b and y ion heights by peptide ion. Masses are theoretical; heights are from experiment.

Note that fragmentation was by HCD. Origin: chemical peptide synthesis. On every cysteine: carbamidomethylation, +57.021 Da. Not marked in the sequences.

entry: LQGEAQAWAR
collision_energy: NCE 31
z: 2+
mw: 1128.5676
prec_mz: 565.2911
mz_values: [175.12, 242.15, 246.16, 299.17, 316.17, 428.21, 432.24, 499.25, 503.27, 631.33, 698.35, 702.37, 831.41, 884.43, 888.43, 955.46, 1016.49]
intensity_values: [17, 25, 8, 3, 1, 2, 6, 1, 14, 10, 1, 22, 8, 1, 100, 1, 5]
assignment: ["y1", "b2", "y2", "b3", "y5(2+)", "b4", "y3", "b5", "y4", "y5", "b7", "y6", "y7", "b8", "y8", "b9", "y9"]

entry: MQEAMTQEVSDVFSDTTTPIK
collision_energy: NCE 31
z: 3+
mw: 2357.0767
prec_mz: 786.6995
mz_values: [147.11, 260.11, 260.20, 330.70, 357.25, 389.15, 458.30, 460.19, 505.26, 559.34, 591.23, 655.83, 660.39, 692.27, 775.42, 820.33, 833.91, 862.45, 949.38, 1009.52, 1048.44, 1108.59, 1135.48, 1250.50, 1310.65, 1349.57, 1409.72, 1496.64]
intensity_values: [54, 49, 10, 3, 94, 26, 33, 42, 6, 7, 47, 3, 23, 18, 58, 25, 2, 66, 32, 100, 16, 15, 5, 11, 25, 9, 2, 1]
assignment: ["y1", "b2", "y2", "y6(2+)", "y3", "b3", "y4", "b4", "y9(2+)", "y5", "b5", "y12(2+)", "y6", "b6", "y7", "b7", "y15(2+)", "y8", "b8", "y9", "b9", "y10", "b10", "b11", "y12", "b12", "y13", "b13"]

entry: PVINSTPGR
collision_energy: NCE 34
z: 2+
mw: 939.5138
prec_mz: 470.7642
mz_values: [175.12, 197.13, 232.14, 310.21, 329.19, 424.26, 430.24, 517.27, 631.32, 744.40, 843.47]
intensity_values: [7, 52, 1, 5, 12, 2, 6, 18, 56, 100, 23]
assignment: ["y1", "b2", "y2", "b3", "y3", "b4", "y4", "y5", "y6", "y7", "y8"]

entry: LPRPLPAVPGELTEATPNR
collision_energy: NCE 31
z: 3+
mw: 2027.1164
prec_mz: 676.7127
mz_values: [145.08, 175.12, 193.61, 211.14, 289.16, 337.72, 367.25, 373.24, 386.21, 422.77, 451.24, 464.30, 471.30, 487.26, 499.81, 544.27, 577.38, 592.80, 620.87, 642.33, 677.85, 687.34, 745.47, 771.44, 788.39, 831.45, 844.54, 870.49, 901.47, 998.61, 1030.52, 1087.54, 1127.66, 1184.59, 1240.74]
intensity_values: [1, 92, 1, 15, 3, 7, 8, 8, 22, 2, 2, 1, 4, 30, 1, 4, 11, 51, 2, 12, 75, 45, 44, 2, 57, 2, 100, 2, 19, 3, 7, 15, 4, 26, 3]
assignment: ["y2(2+)", "y1", "y3(2+)", "b2", "y2", "b6(2+)", "b3", "b7(2+)", "y3", "b8(2+)", "y8(2+)", "b4", "b9(2+)", "y4", "b10(2+)", "y10(2+)", "b5", "y11(2+)", "b12(2+)", "y12(2+)", "y13(2+)", "y6", "b7", "b15(2+)", "y7", "y16(2+)", "b8", "b17(2+)", "y8", "b10", "y9", "y10", "b11", "y11", "b12"]

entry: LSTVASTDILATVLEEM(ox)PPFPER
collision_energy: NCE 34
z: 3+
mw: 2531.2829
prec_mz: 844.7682
mz_values: [175.12, 201.12, 302.17, 304.16, 323.17, 371.70, 401.21, 401.24, 645.34, 742.39, 766.38, 775.38, 888.47, 889.42, 1001.55, 1018.47, 1147.51, 1260.59, 1460.71, 1531.75]
intensity_values: [63, 28, 3, 8, 8, 23, 44, 12, 22, 100, 6, 15, 8, 16, 7, 23, 30, 28, 6, 12]
assignment: ["y1", "b2", "b3", "y2", "y5(2+)", "y6(2+)", "y3", "b4", "y5", "y6", "y13(2+)", "b8", "b9", "y7", "b10", "y8", "y9", "y10", "y12", "y13"]

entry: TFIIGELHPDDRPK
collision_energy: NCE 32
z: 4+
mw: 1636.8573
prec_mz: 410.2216
mz_values: [147.11, 200.64, 244.17, 249.12, 258.15, 288.82, 326.51, 362.21, 364.19, 388.53, 400.27, 426.23, 432.72, 463.92, 475.29, 489.26, 497.92, 515.29, 553.78, 562.29, 582.29, 630.32, 638.84, 661.36, 695.38, 727.37, 864.43, 977.52, 1106.56, 1163.58]
intensity_values: [4, 1, 5, 38, 4, 1, 1, 5, 14, 2, 7, 3, 22, 1, 1, 12, 1, 15, 3, 1, 100, 7, 49, 1, 1, 72, 9, 1, 1, 1]
assignment: ["y1", "y3(2+)", "y2", "b2", "y4(2+)", "y7(3+)", "y8(3+)", "b3", "y6(2+)", "y10(3+)", "y3", "y11(3+)", "y7(2+)", "y12(3+)", "b4", "y8(2+)", "b13(3+)", "y4", "y9(2+)", "b10(2+)", "y10(2+)", "y5", "y11(2+)", "b6", "y12(2+)", "y6", "y7", "y8", "y9", "y10"]

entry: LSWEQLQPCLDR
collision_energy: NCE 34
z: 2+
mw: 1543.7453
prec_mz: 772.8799
mz_values: [175.12, 201.12, 290.15, 403.23, 563.26, 644.30, 660.31, 757.39, 788.37, 901.46, 1029.51, 1158.56, 1344.64, 1431.67]
intensity_values: [59, 20, 3, 8, 3, 6, 100, 4, 38, 38, 37, 32, 7, 4]
assignment: ["y1", "b2", "y2", "y3", "y4", "b5", "y5", "b6", "y6", "y7", "y8", "y9", "y10", "y11"]

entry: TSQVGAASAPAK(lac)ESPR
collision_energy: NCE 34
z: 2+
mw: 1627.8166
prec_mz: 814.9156
mz_values: [175.12, 189.09, 272.17, 317.15, 359.20, 416.21, 488.25, 544.27, 615.31, 688.36, 856.45, 927.49, 1014.52, 1085.56, 1156.60, 1213.62, 1312.69]
intensity_values: [17, 3, 4, 18, 8, 7, 4, 4, 3, 2, 72, 22, 60, 48, 23, 100, 23]
assignment: ["y1", "b2", "y2", "b3", "y3", "b4", "y4", "b6", "b7", "y5", "y7", "y8", "y9", "y10", "y11", "y12", "y13"]

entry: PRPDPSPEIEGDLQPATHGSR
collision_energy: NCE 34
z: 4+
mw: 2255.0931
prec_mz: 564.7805
mz_values: [175.12, 228.62, 233.62, 254.16, 262.15, 279.14, 282.15, 319.17, 325.67, 363.19, 374.19, 427.22, 438.71, 456.23, 466.24, 483.76, 495.26, 536.27, 541.27, 557.28, 559.78, 563.29, 569.78, 628.32, 634.30, 645.80, 650.33, 690.85, 725.37, 747.38, 755.37, 803.89, 850.42, 853.43, 876.42, 966.51, 989.51, 1081.54, 1138.56, 1267.60, 1290.60, 1380.69]
intensity_values: [5, 2, 4, 10, 1, 2, 4, 6, 3, 18, 3, 1, 9, 9, 38, 2, 1, 3, 1, 10, 1, 3, 8, 6, 7, 1, 36, 5, 100, 1, 1, 3, 1, 10, 35, 4, 4, 1, 4, 3, 1, 1]
assignment: ["y1", "y4(2+)", "b4(2+)", "b2", "y2", "y5(2+)", "b5(2+)", "y3", "b6(2+)", "y7(2+)", "b7(2+)", "y8(2+)", "b8(2+)", "y4", "b4", "y9(2+)", "b9(2+)", "y15(3+)", "y10(2+)", "y5", "b10(2+)", "b5", "y11(2+)", "y6", "y12(2+)", "b12(2+)", "b6", "y13(2+)", "y7", "b7", "y14(2+)", "y15(2+)", "b16(2+)", "y8", "b8", "y9", "b9", "y10", "y11", "y12", "b12", "y13"]

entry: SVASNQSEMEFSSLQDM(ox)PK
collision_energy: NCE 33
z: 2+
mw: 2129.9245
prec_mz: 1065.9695
mz_values: [147.11, 187.11, 244.17, 258.14, 391.20, 506.23, 747.37, 921.43, 1068.50, 1197.55, 1328.59, 1544.66]
intensity_values: [36, 100, 69, 60, 55, 48, 53, 82, 79, 52, 35, 46]
assignment: ["y1", "b2", "y2", "b3", "y3", "y4", "y6", "y8", "y9", "y10", "y11", "y13"]

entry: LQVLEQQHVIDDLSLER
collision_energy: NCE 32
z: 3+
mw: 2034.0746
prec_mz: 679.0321
mz_values: [175.12, 242.15, 304.16, 341.22, 417.25, 454.30, 504.28, 530.29, 594.84, 598.82, 617.36, 652.35, 662.85, 709.87, 726.88, 732.39, 791.40, 847.42, 847.94, 897.47, 960.50, 961.50, 1059.57, 1196.63, 1324.69, 1418.73, 1581.79]
intensity_values: [17, 100, 3, 16, 2, 1, 5, 1, 1, 7, 17, 2, 4, 2, 9, 18, 20, 30, 44, 65, 38, 15, 21, 22, 7, 3, 5]
assignment: ["y1", "b2", "y2", "b3", "y3", "b4", "y4", "y9(2+)", "b10(2+)", "y10(2+)", "y5", "b11(2+)", "y11(2+)", "b12(2+)", "y12(2+)", "y6", "y13(2+)", "y7", "y14(2+)", "y15(2+)", "y8", "y16(2+)", "y9", "y10", "y11", "b12", "y13"]